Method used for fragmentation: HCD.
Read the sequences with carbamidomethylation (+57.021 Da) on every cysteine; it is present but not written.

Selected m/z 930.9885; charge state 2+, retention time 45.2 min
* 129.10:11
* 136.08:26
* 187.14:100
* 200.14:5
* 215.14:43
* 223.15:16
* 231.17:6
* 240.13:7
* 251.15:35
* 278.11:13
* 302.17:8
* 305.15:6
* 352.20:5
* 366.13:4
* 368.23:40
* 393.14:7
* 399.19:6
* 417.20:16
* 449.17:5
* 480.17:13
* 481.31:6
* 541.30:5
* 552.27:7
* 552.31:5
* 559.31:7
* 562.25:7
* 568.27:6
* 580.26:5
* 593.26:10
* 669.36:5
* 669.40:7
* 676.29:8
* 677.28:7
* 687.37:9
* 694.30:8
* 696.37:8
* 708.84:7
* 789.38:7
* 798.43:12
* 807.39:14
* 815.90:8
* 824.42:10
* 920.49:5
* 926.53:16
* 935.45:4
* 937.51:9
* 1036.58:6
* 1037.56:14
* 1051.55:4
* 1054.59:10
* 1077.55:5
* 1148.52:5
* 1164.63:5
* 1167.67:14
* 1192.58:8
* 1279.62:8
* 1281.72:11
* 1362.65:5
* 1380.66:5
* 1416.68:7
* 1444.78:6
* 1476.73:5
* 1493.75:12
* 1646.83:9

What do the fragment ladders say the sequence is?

The precursor at m/z 930.9885 with charge 2+ has a neutral mass of 1859.962 Da.

y ions: C-terminus first, starting mass water plus a proton (19.018):
y2 231.17: +212.15 = a mass that would fit L/I + V
y3 368.23: +137.06 = H
y4 481.31: +113.08 = L/I
y6 669.40: +188.09 = a mass that would fit S + T
y7 798.43: +129.03 = E
y8 926.53: +128.10 = K
y9 1054.59: +128.06 = Q
y10 1167.67: +113.08 = L/I
y11 1281.72: +114.05 = N
y12 1444.78: +163.06 = Y
y14 1646.83: +202.05 = a mass that would fit D + S
MH+ - last y ion: 214.14 = a mass that would fit L/I + T

b series, N-terminal residue first, counted from a proton (1.007):
b2 215.14: +214.13 = a mass that would fit L/I + T
b3 302.17: +87.03 = S
b4 417.20: +115.03 = D
b5 580.26: +163.06 = Y
b6 694.30: +114.04 = N
b7 807.39: +113.09 = L/I
b8 935.45: +128.06 = Q
b10 1192.58: +257.13 = a mass that would fit A + W, or E + K, or R + T
b11 1279.62: +87.04 = S
b12 1380.66: +101.04 = T
b13 1493.75: +113.09 = L/I
How far from the last b ion to MH+ minus water? 349.21 = a gap that this step does not resolve

Combined: <214.13>SDYNLQKESTLH<212.15>. These steps give only the mass of each gap. Read L as L or I.

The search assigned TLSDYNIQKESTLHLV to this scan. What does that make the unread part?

214.13: TL, 214.132 by calculation
212.15: LV, 212.152 by calculation
Its calculated mass is 1859.963 Da, and the precursor gives 1859.962.

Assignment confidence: confident
Ion assignments:
  136.08 immonium Y
  187.14 a2
  215.14 b2
  223.15 int(LH-CO)
  231.17 y2
  251.15 int(LH)
  278.11 int(YN)
  302.17 b3
  352.20 int(TLH)
  366.13 int(SDY)
  368.23 y3
  393.14 int(DYN)
  399.19 b4-H2O
  417.20 b4
  480.17 int(SDYN)
  481.31 y4
  552.27 a5
  562.25 b5-H2O
  580.26 b5
  669.40 y6
  676.29 b6-H2O
  677.28 b6-NH3
  694.30 b6
  789.38 b7-H2O
  798.43 y7
  807.39 b7
  815.90 b14^2
  926.53 y8
  935.45 b8
  1036.58 y9-H2O
  1037.56 y9-NH3
  1054.59 y9
  1167.67 y10
  1192.58 b10
  1279.62 b11
  1281.72 y11
  1362.65 b12-H2O
  1380.66 b12
  1444.78 y12
  1476.73 b13-NH3
  1493.75 b13
  1646.83 y14